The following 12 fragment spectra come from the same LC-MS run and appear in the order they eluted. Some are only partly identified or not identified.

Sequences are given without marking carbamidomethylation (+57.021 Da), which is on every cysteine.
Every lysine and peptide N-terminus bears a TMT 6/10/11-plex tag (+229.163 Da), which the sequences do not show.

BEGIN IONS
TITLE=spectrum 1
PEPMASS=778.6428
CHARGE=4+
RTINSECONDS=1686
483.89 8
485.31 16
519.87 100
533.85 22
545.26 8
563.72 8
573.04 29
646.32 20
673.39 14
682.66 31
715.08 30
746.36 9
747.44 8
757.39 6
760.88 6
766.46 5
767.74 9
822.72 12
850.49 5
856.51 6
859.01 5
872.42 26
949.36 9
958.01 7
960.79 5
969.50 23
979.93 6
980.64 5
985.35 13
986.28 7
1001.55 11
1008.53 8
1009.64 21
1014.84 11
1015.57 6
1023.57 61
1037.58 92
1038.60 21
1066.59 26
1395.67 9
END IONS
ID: SPRPQQDPARPQEPTMPPPETPSEGR
Probability: 90%
Protein's organism: Homo sapiens
Peaks accounted for: y5 at 545.26, y6 at 646.32, y8 at 872.42, y9 at 969.50, y9^2 at 485.31, y10 at 1066.59, y10^2 at 533.85, y13 at 1395.67, y19^2 at 1037.58, b7^2 at 519.87, b13^2 at 859.01, b13^3 at 573.04, b15^2 at 958.01, b16^2 at 1023.57, b16^3 at 682.66, b17^3 at 715.08, b20^3 at 822.72, b21^3 at 856.51, b24^3 at 960.79, y7-H2O at 757.39

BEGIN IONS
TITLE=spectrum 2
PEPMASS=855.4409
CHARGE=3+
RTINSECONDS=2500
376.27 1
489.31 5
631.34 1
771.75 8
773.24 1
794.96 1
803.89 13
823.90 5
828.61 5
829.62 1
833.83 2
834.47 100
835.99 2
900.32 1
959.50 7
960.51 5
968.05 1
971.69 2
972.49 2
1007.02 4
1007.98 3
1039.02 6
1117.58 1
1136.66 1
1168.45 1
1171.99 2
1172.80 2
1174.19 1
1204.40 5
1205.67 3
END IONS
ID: SGDAAAAADASPSLNREEVM(ox)K
Probability: 90%
Protein's organism: Homo sapiens
Peaks accounted for: y12^2 at 803.89, y18^2 at 1039.02, b3 at 489.31, b9 at 959.50, b11 at 1117.58, b16-H2O^2 at 833.83, b9 13C at 960.51

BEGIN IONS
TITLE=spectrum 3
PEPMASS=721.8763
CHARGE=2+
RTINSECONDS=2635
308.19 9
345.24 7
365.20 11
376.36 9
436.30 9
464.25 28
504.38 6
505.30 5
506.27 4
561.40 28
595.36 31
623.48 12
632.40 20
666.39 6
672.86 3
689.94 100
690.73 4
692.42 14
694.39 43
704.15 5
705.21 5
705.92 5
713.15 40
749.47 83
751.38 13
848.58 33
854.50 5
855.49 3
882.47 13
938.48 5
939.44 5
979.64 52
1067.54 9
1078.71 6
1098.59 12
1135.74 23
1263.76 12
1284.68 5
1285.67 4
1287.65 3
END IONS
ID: unknown

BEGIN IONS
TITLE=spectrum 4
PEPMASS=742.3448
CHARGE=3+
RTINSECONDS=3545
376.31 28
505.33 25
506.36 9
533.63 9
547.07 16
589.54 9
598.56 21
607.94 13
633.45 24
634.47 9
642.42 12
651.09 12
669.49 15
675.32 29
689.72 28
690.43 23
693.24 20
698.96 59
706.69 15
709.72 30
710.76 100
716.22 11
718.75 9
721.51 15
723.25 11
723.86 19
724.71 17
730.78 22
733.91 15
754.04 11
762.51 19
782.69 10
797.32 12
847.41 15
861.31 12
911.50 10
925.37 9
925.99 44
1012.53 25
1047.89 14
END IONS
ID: NEMM(ox)TMTESYEQEK
Probability: 35%
Competing matches: NEMMTM(ox)TESYEQEK 30%; NEM(ox)MTMTESYEQEK 25%
The doubt is over which residue is modified.
Protein's organism: Homo sapiens
Peaks accounted for for the leading candidate: y1 at 376.31, y2 at 505.33, y3 at 633.45, y4 at 762.51, y6 at 1012.53, b9^2 at 651.09, b11^2 at 797.32, b13^2 or y5 at 925.37, y2 13C at 506.36, y3 13C at 634.47

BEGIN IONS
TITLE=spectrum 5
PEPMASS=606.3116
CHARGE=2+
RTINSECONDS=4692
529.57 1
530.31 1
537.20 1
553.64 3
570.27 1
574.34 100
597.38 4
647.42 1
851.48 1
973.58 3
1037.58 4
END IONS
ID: MIGMM(ox)LDR
Probability: 40%
Competing matches: MIGM(ox)MLDR 40%; M(ox)IGMMLDR 15%
The doubt is over which residue is modified.
Protein's organism: Homo sapiens
Peaks accounted for for the leading candidate: b7 at 1037.58, prec-H2O^2 at 597.38

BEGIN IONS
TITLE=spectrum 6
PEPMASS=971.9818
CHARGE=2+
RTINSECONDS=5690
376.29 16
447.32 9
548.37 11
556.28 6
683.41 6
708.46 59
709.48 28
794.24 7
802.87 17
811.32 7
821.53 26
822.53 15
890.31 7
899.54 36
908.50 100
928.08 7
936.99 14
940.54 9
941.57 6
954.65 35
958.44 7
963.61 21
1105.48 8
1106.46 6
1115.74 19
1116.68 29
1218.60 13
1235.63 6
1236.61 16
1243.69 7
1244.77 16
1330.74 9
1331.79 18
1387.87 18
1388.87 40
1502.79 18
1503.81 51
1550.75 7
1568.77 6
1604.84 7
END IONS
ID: no confident match

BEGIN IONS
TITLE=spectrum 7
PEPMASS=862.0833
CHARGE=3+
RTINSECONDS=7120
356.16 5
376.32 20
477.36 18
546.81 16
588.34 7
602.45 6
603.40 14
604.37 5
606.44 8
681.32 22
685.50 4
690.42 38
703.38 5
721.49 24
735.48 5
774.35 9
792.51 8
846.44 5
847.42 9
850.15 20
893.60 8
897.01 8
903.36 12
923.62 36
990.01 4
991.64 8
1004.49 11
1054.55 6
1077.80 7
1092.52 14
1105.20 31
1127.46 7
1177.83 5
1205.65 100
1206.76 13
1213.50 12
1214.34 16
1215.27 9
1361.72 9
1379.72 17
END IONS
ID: TCIMNNEIPEEMTADETK
Probability: 99%
Protein's organism: Homo sapiens
Peaks accounted for: y1 at 376.32, y2 at 477.36, y3 at 606.44, y4 at 721.49, y5 at 792.51, y6 at 893.60, y10 at 1379.72, y10^2 at 690.42, y17^2 at 1127.46, b4 at 735.48, b7 at 1092.52, b7^2 at 546.81, b8 at 1205.65, b8^2 at 603.40, b12^2 at 846.44, b13^2 at 897.01, b15^2 at 990.01, b16^2 at 1054.55, b17^2 at 1105.20, y3-H2O at 588.34, y4-H2O at 703.38, y10-H2O at 1361.72, y10-H2O^2 at 681.32, b14-H2O^2 at 923.62, b8 13C at 1206.76

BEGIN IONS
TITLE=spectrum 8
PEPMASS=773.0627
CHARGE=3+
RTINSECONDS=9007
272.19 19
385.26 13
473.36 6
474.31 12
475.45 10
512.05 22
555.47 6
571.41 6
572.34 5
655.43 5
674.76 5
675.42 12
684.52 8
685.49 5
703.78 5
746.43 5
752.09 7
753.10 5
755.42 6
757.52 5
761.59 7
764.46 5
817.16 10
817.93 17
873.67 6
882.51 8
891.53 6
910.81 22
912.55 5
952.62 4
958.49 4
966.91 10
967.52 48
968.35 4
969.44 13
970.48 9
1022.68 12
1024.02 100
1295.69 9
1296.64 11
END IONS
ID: TFTM(ox)EGGPGGDPQLEGLIPR
Probability: 90%
Protein's organism: Homo sapiens
Peaks accounted for: y2 at 272.19, y3 at 385.26, y5 at 555.47, y6 at 684.52, y9 at 1022.68, y9^2 at 512.05, b6 at 912.55, b7 at 969.44, b11 at 1295.69, b16^2 at 910.81, b17^2 at 966.91, b13-H2O^2 at 752.09, b7 13C at 970.48

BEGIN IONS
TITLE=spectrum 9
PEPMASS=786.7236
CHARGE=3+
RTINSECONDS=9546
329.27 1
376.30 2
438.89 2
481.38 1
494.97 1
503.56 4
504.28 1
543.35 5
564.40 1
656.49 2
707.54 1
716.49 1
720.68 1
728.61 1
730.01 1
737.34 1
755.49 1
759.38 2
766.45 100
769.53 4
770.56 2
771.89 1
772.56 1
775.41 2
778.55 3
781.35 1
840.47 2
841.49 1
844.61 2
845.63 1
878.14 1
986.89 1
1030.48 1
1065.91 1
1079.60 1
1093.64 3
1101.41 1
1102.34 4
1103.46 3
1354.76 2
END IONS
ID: ASFAYAWVLDETGEERER
Probability: 75%
Competing matches: none of these 25%
Peaks accounted for: y8^2 at 503.56, b5 at 769.53, b6 at 840.47, b5 13C at 770.56, b6 13C at 841.49

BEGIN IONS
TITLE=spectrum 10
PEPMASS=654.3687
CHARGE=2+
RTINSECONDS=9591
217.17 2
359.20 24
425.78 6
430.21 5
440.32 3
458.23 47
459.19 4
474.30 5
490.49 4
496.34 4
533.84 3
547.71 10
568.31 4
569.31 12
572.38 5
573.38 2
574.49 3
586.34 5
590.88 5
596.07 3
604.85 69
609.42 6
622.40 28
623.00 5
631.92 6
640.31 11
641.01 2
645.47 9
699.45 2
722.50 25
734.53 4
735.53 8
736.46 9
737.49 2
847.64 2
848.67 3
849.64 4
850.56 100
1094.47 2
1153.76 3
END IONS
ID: none found

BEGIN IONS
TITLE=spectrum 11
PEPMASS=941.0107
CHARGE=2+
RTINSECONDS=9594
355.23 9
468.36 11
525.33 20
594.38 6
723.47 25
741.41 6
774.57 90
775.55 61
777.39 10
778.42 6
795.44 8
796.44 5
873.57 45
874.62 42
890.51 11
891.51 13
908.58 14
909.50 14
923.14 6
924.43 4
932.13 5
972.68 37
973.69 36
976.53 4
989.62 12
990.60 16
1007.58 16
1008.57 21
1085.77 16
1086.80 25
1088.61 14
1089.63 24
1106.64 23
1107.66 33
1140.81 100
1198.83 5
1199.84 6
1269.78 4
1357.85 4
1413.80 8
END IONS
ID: no confident match

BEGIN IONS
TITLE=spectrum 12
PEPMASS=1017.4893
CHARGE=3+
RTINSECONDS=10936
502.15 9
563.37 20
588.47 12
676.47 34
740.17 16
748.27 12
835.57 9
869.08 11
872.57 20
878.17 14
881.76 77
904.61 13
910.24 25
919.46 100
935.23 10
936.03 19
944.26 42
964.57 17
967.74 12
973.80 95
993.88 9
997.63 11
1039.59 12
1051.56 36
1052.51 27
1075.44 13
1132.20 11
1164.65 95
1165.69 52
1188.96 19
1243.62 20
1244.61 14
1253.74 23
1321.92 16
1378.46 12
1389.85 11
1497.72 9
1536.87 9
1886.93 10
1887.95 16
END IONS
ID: none found

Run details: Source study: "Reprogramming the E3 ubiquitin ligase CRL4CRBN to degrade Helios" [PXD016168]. The sample is from Homo sapiens. Sample details: run type: fraction series; strain: Jurkat; material: cells; health: T-cell acute lymphoblastic leukemia cell line; time: 4 hours; tmt channels: vehicle (DMSO) x3, ALV1 1 µM, ALV2 1 µM; fraction: 10. Proteins were proteolysed with trypsin. The instrument in this experiment was Orbitrap Fusion Lumos; ions were fragmented by CID. MS2 resolution: low (0.5 m/z tolerance).